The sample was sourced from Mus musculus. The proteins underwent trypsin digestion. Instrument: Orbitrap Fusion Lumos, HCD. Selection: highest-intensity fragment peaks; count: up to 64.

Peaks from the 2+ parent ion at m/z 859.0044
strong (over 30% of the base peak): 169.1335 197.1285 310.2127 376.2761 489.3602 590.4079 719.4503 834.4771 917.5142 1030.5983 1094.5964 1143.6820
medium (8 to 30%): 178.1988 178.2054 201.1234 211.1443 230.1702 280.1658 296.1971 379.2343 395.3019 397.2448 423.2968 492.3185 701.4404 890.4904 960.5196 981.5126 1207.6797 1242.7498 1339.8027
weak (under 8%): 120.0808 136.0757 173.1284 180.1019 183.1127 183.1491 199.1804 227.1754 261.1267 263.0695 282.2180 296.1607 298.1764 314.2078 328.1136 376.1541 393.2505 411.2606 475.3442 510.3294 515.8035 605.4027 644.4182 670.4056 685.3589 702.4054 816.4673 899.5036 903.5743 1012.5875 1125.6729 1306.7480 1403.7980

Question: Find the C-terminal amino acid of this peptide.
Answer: K, that is, lysine.

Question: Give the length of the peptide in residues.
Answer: 13 residues in total.

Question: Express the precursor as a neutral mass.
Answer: The value is 1715.994 Da, the product of (m/z − 1.00728) and 2.

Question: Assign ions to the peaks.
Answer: [(376.2761, "y1 +K(+229.16)"), (489.3602, "y2 +L"), (590.4079, "y3 +T"), (719.4503, "y4 +E"), (834.4771, "y5 +D"), (981.5126, "y6 +M(+15.99)"), (1094.5964, "y7 +L"), (1207.6797, "y8 +I"), (1306.7480, "y9 +V"), (1403.7980, "y10 +P"), (702.4054, "y10 2+"), (201.1234, "b2 +IS"), (314.2078, "b3 +L"), (411.2606, "b4 +P"), (510.3294, "b5 +V"), (701.4404, "y4-H2O"), (816.4673, "y5-H2O"), (917.5142, "y6-CH4SO"), (1030.5983, "y7-CH4SO"), (1143.6820, "y8-CH4SO"), (1242.7498, "y9-CH4SO"), (1339.8027, "y10-CH4SO"), (670.4056, "y10-CH4SO 2+"), (183.1127, "b2-H2O"), (296.1971, "b3-H2O"), (393.2505, "b4-H2O"), (492.3185, "b5-H2O"), (605.4027, "b6-H2O"), (173.1284, "a2"), (280.1658, "int(SLP-H2O)"), (298.1764, "int(SLP)"), (310.2127, "int(LPV)"), (376.1541, "int(LM(+15.99)D)"), (397.2448, "int(SLPV)"), (423.2968, "int(LPVI)"), (685.3589, "int(PVILM(+15.99)D)"), (230.1702, "whole tag")]

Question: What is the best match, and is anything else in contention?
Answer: ISLPVILM(+15.99)DETLK(+229.16) 99%

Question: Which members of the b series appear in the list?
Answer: b2, b3, b4 and b5.